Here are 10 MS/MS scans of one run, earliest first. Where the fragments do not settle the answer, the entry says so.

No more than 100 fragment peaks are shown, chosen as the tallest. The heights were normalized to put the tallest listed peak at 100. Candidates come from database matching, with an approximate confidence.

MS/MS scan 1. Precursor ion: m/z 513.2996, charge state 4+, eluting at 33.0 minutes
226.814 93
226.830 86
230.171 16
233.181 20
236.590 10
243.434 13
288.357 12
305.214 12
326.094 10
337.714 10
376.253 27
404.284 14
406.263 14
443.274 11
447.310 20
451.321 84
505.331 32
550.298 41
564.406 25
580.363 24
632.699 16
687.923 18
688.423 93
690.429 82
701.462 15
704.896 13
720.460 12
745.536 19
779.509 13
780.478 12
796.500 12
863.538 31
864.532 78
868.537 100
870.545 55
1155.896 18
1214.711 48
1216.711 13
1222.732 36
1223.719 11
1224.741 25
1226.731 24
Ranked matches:
1. [TMTpro]-VTHSNQQIHHIK[TMTpro] | 0.99
Modifications: a TMTpro tag on the N-terminus and a TMTpro tag on K12; Matched intensity: 18%; Observed mass: 2049.169 Da
Peaks accounted for: {"451.321": "y1", "550.298": "b7(2+)", "505.331": "b2", "564.406": "y2", "701.462": "y3", "404.284": "b1", "704.896": "y9(2+)", "305.214": "cleaved tag"}

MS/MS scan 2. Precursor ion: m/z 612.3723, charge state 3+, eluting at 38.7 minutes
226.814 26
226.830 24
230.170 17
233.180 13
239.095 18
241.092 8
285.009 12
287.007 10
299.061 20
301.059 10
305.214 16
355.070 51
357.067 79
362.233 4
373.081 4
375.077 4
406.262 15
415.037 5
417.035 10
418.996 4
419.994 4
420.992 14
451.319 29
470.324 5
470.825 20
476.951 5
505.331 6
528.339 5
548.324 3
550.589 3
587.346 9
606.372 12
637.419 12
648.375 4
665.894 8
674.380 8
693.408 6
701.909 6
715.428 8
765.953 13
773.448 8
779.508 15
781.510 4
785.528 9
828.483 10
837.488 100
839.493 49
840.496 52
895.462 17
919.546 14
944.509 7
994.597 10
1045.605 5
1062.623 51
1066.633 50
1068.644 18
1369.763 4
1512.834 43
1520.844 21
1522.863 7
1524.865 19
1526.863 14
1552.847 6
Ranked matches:
1. [TMTpro]-TVTSSDGK[TMTpro]K[TMTpro] | 0.90
Modifications: a TMTpro tag on the N-terminus, a TMTpro tag on K8 and a TMTpro tag on K9; Matched intensity: 13%; Observed mass: 1834.095 Da
Peaks accounted for: {"451.319": "y1", "470.825": "y3(2+)", "895.462": "b6", "305.214": "cleaved tag", "406.262": "b1", "606.372": "b3", "715.428": "y8(2+)", "665.894": "y7(2+)", "505.331": "b2", "693.408": "b4", "528.339": "y4(2+)"}

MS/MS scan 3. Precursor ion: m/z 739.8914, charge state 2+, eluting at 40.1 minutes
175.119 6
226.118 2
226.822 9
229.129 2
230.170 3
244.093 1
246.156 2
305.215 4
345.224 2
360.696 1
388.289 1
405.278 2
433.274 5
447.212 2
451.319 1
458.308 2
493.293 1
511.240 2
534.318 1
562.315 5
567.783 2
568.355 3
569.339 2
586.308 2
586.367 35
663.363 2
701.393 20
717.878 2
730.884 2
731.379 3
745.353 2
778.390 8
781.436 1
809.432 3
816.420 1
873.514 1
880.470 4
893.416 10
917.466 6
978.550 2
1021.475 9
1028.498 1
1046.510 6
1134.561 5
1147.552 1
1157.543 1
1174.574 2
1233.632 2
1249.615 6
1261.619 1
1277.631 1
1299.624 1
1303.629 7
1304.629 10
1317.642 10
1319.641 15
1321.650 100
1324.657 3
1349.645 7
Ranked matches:
1. [TMTpro]-QETDDQLVAR | 0.99
Modifications: a TMTpro tag on the N-terminus; Matched intensity: 41%; Observed mass: 1477.768 Da
Peaks accounted for: {"586.367": "y5", "701.393": "y6", "893.416": "b5", "1021.475": "b6", "778.390": "b4", "175.119": "y1", "1046.510": "y9", "917.466": "y8", "433.274": "b1", "562.315": "b2", "1134.561": "b7", "305.215": "cleaved tag", "731.379": "parent-NH3(2+)", "229.129": "y2-NH3", "1233.632": "b8", "663.363": "b3", "458.308": "y4", "246.156": "y2", "730.884": "parent-H2O(2+)", "569.339": "y5-NH3", "405.278": "a1", "345.224": "y3", "1028.498": "y9-H2O", "534.318": "a2", "816.420": "y7"}

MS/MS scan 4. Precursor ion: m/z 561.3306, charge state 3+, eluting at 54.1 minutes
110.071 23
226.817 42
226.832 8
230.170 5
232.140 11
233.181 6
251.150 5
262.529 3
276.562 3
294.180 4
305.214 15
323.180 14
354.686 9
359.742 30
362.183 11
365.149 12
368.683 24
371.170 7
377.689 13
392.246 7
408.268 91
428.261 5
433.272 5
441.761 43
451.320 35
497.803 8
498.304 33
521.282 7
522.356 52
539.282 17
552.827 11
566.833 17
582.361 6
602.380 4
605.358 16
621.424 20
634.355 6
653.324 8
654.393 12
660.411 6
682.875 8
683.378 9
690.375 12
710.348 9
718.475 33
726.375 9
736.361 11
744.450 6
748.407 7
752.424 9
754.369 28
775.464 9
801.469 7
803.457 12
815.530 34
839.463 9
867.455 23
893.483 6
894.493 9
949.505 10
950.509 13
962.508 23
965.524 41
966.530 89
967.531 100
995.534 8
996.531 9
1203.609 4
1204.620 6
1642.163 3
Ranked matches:
1. [TMTpro]-SM[Oxidation]NTLPPVAK[TMTpro] | 0.99
Modifications: a TMTpro tag on the N-terminus, oxidation on M2 and a TMTpro tag on K10; Matched intensity: 37%; Observed mass: 1680.970 Da
Peaks accounted for: {"408.268": "y5(2+)", "522.356": "y2", "451.320": "y1", "815.530": "y5", "718.475": "y4", "359.742": "y4(2+)", "754.369": "b4", "867.455": "b5", "621.424": "y3", "539.282": "b2", "305.214": "cleaved tag", "690.375": "b4-CH4SO", "803.457": "b5-CH4SO", "736.361": "b4-H2O", "726.375": "a4", "839.463": "a5", "653.324": "b3", "392.246": "b1", "294.180": "internal-PPV"}

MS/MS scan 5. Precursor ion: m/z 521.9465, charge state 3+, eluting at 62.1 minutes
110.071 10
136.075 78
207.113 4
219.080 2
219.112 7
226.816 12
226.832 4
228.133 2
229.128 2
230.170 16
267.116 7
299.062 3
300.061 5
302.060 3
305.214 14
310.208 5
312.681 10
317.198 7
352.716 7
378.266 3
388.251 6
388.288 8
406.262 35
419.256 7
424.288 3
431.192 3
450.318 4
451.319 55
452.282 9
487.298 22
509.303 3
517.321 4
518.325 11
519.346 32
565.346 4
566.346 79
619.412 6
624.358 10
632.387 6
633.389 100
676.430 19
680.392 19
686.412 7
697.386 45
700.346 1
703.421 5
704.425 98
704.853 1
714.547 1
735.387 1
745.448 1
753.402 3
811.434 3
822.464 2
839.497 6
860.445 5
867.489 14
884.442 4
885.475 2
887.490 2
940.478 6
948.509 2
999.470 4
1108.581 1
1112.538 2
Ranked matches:
1. [TMTpro]-FIDMEHGAIAR | 0.90
Modifications: a TMTpro tag on the N-terminus; Matched intensity: 14%; Observed mass: 1562.818 Da
Peaks accounted for: {"487.298": "y5", "680.392": "b3", "305.214": "cleaved tag", "624.358": "y6", "312.681": "y6(2+)", "110.071": "H immonium", "452.282": "b1", "940.478": "b5", "999.470": "y9", "884.442": "y8", "811.434": "b4", "753.402": "y7", "424.288": "a1", "1112.538": "y10", "229.128": "y2-NH3", "735.387": "y7-H2O"}

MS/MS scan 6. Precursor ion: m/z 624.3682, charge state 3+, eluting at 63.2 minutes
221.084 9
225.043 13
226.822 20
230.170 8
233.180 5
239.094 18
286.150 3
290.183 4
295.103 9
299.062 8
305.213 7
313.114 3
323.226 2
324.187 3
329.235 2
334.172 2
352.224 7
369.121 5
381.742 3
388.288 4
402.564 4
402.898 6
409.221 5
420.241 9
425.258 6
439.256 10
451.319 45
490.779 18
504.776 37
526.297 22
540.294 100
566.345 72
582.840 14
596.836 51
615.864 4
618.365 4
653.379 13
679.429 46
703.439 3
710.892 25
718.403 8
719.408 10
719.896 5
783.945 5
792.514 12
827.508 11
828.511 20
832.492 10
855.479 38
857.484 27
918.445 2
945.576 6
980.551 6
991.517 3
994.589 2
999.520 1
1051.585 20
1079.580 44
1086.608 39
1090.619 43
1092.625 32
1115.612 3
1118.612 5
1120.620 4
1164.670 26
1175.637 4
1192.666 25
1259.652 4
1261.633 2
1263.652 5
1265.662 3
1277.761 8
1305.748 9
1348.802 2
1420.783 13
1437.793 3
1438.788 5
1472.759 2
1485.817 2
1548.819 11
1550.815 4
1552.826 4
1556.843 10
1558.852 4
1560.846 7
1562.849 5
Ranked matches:
1. [TMTpro]-RIESSMAIIDK[TMTpro] | 0.99
Modifications: a TMTpro tag on the N-terminus and a TMTpro tag on K11; Matched intensity: 51%; Observed mass: 1870.083 Da
Peaks accounted for: {"540.294": "b7(2+)", "566.345": "y2", "596.836": "b8(2+)", "679.429": "y3", "451.319": "y1", "1079.580": "b7", "504.776": "b6(2+)", "1164.670": "a8", "710.892": "b10(2+)", "1192.666": "b8", "1051.585": "a7", "653.379": "b9(2+)", "1420.783": "b10", "792.514": "y4", "439.256": "b5(2+)", "1305.748": "b9", "1277.761": "a9", "305.213": "cleaved tag", "352.224": "b3(2+)", "1175.637": "b8-NH3", "618.365": "parent-H2O(3+)", "991.517": "b6-NH3", "703.439": "b3", "994.589": "y6"}

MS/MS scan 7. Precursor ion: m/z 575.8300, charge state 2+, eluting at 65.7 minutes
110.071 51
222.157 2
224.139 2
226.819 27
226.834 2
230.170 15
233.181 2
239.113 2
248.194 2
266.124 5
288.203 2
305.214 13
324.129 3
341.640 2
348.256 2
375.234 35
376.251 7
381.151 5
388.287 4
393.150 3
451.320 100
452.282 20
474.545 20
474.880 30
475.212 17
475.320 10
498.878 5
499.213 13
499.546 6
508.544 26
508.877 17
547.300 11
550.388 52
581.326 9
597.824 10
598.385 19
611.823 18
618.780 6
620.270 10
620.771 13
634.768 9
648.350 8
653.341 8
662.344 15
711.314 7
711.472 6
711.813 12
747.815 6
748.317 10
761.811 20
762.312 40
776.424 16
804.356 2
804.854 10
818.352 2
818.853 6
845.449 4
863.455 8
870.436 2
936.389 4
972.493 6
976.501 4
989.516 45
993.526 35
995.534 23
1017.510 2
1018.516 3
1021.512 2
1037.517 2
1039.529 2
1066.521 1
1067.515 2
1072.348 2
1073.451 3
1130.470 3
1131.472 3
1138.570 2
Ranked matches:
1. [TMTpro]-AVWDSLR | 0.80
2. something else | 0.20
Observed mass: 1149.645 Da
Peaks accounted for: {"375.234": "y3", "776.424": "b4", "305.214": "cleaved tag", "475.320": "b2", "863.455": "b5", "376.251": "b1", "845.449": "b5-H2O", "288.203": "y2", "348.256": "a1"}

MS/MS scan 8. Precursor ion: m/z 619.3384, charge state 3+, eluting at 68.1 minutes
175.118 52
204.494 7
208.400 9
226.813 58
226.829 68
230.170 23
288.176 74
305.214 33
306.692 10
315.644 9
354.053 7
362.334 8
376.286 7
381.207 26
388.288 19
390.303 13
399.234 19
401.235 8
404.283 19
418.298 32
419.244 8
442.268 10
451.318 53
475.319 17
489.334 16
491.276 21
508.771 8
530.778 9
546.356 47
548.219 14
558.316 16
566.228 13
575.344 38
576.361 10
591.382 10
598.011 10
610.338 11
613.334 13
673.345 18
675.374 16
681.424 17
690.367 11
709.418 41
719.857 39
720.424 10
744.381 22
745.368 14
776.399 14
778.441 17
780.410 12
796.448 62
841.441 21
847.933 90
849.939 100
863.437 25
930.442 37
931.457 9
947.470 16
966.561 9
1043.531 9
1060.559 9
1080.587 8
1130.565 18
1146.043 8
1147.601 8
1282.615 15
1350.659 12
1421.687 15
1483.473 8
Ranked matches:
1. [TMTpro]-IAGYSLGEADMLRR | 0.99
Modifications: a TMTpro tag on the N-terminus; Matched intensity: 48%; Observed mass: 1854.993 Da
Peaks accounted for: {"288.176": "y4(2+)", "796.448": "b5", "175.118": "y1", "546.356": "b3", "709.418": "b4", "719.857": "y13(2+)", "575.344": "y4", "930.442": "y8-NH3", "305.214": "cleaved tag", "418.298": "b1", "381.207": "y6(2+)", "744.381": "y6-NH3", "841.441": "b13(2+)", "673.345": "y5-NH3", "1130.565": "y10-NH3", "681.424": "a4", "778.441": "b5-H2O", "558.316": "y4-NH3", "947.470": "y8", "489.334": "b2", "1421.687": "y13-NH3", "390.303": "a1", "613.334": "parent-H2O(3+)", "690.367": "y5", "1060.559": "y9", "530.778": "y9(2+)", "1043.531": "y9-NH3", "966.561": "b7", "401.235": "internal-MLR"}

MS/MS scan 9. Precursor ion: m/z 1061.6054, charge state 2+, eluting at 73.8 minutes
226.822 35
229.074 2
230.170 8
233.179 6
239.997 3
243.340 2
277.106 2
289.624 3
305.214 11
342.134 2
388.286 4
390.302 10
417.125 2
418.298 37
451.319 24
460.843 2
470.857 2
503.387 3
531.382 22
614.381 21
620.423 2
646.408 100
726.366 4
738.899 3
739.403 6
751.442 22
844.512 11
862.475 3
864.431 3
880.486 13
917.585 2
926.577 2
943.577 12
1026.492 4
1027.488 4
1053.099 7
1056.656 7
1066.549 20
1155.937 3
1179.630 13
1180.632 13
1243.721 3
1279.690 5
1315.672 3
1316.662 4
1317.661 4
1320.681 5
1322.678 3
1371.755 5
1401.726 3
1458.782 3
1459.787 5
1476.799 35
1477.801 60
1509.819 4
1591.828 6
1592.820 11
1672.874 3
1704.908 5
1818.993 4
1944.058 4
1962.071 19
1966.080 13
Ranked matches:
1. [TMTpro]-LLDPTVIGEEHYK[TMTpro] | 0.99
Modifications: a TMTpro tag on the N-terminus and a TMTpro tag on K13; Matched intensity: 72%; Observed mass: 2121.196 Da
Peaks accounted for: {"646.408": "b3", "1477.801": "y10 isotope", "418.298": "b1", "1476.799": "y10", "451.319": "y1", "751.442": "y3", "531.382": "b2", "614.381": "y2", "1066.549": "y6", "1180.632": "y7 isotope", "880.486": "y4", "1179.630": "y7", "943.577": "b6", "305.214": "cleaved tag", "1592.820": "y11 isotope", "844.512": "b5", "390.302": "a1", "1053.099": "parent-NH3(2+)", "1056.656": "b7", "1591.828": "y11", "1704.908": "y12", "1371.755": "b10", "738.899": "y10(2+)", "1458.782": "y10-H2O", "862.475": "y4-H2O", "503.387": "a2"}

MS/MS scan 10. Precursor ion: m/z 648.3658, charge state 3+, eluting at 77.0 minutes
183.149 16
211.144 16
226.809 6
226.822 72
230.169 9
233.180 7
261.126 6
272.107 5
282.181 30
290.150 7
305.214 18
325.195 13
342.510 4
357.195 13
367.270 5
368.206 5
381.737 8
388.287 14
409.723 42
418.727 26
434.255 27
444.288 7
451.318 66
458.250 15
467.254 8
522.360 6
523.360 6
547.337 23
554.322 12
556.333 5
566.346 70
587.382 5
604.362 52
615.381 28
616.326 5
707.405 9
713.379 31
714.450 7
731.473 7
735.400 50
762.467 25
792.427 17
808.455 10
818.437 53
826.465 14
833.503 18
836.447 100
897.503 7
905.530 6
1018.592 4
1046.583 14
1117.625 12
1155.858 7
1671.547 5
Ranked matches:
1. [TMTpro]-EIGMTPLALM[Oxidation]DK[TMTpro] | 0.99
Modifications: a TMTpro tag on the N-terminus, oxidation on M10 and a TMTpro tag on K12; Matched intensity: 67%; Observed mass: 1942.076 Da
Peaks accounted for: {"836.447": "b5", "566.346": "y2", "451.318": "y1", "818.437": "b5-H2O", "604.362": "b3", "735.400": "b4", "713.379": "y3", "282.181": "internal-PLA", "434.255": "b1", "762.467": "y4-CH4SO", "547.337": "b2", "833.503": "y5-CH4SO", "305.214": "cleaved tag", "183.149": "internal-PL-CO", "211.144": "internal-PL", "826.465": "y4", "1046.583": "b7", "325.195": "y3-CH4SO(2+)", "357.195": "y3(2+)", "554.322": "y7(2+)", "1117.625": "b8", "808.455": "y4-H2O", "707.405": "a4", "897.503": "y5", "261.126": "internal-LM[Oxidation]", "1018.592": "a7"}

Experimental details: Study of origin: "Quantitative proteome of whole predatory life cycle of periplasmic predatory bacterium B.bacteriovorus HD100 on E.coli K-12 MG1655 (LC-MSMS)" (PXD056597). Organism of origin: Bdellovibrio bacteriovorus HD100. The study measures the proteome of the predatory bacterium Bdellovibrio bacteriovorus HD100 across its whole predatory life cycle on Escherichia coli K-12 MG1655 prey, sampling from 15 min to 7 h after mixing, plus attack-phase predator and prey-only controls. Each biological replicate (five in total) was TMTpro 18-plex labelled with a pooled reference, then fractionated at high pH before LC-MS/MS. The protease here was trypsin. Run on Orbitrap Fusion Lumos.